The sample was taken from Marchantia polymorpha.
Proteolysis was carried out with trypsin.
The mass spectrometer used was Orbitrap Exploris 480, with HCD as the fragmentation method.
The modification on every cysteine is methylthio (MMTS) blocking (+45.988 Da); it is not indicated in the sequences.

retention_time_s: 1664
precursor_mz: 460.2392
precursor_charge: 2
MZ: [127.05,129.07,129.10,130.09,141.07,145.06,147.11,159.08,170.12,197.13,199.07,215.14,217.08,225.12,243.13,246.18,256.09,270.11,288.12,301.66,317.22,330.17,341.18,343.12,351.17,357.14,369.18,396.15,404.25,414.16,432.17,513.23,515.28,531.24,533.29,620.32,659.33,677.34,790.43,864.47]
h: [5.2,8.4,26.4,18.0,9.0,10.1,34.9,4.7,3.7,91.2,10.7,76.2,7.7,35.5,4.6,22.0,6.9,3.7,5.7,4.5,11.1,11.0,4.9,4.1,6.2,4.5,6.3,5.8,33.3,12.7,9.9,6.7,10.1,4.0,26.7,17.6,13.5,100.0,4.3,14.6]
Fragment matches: 127.05 internal-GS-H2O, 129.10 y1-H2O, 130.09 y1-NH3, 141.07 internal-SA-H2O, 145.06 internal-GS, 147.11 y1, 159.08 internal-SA, 199.07 internal-SE-H2O, 215.14 a2, 217.08 internal-SE, 225.12 b2-H2O, 243.13 b2, 246.18 y2, 270.11 internal-ESA-H2O, 288.12 internal-ESA, 301.66 y6-H2O 2+, 317.22 y3, 330.17 y7-H2O 2+, 369.18 b4-H2O, 404.25 y4, 515.28 y5-H2O, 533.29 y5, 620.32 y6, 659.33 y7-H2O, 677.34 y7, 790.43 y8
Interpretation: ELGSESAVK
Certainty: near certain
Mods: none; Calculated mass: 918.4658 Da; Precursor error: -2.1 ppm; Intensity explained: 74%; Precursor neutral mass: 918.464 Da